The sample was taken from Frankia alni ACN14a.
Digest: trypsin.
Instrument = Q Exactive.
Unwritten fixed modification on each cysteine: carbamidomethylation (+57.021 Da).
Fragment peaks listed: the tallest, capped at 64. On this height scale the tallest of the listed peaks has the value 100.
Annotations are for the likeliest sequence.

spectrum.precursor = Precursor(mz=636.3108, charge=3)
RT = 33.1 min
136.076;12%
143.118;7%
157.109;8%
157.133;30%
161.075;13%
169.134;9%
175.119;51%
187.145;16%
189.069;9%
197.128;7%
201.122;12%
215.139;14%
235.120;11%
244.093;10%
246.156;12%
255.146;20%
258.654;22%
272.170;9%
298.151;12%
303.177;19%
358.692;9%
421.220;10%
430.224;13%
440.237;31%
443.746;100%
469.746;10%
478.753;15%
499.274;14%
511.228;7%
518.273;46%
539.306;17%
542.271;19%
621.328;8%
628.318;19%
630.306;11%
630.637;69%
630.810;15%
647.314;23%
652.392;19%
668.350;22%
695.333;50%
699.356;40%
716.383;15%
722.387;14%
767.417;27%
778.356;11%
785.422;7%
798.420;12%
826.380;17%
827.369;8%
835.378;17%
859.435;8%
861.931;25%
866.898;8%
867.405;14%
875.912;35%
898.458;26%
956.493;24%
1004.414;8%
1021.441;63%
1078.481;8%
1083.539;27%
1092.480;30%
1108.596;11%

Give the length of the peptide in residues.
17 residues long.

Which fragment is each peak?
y1-H2O (157.11), internal MG-CO (161.08), y1 (175.12), internal MG (189.07), internal GAD (244.09), y4^2+ (258.65), y6^2+ (358.69), y8^2+ (443.75), y4-NH3 (499.27), b9^2+ (511.23), b4 (518.27), y5-NH3 (628.32), parent-H2O^3+ (630.31), parent-NH3^3+ (630.64), y12^2+ (630.81), b5 (647.31), y13^2+ (695.33), y6-NH3 (699.36), y6 (716.38), b6 (778.36), y7-NH3 (798.42), y15^2+ (826.38), b7 (835.38), y16-NH3^2+ (867.41), y16^2+ (875.91), b9-NH3 (1004.41), b9 (1021.44), b10 (1092.48)

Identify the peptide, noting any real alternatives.
RVFDEMGADAVAEANRR [0.99]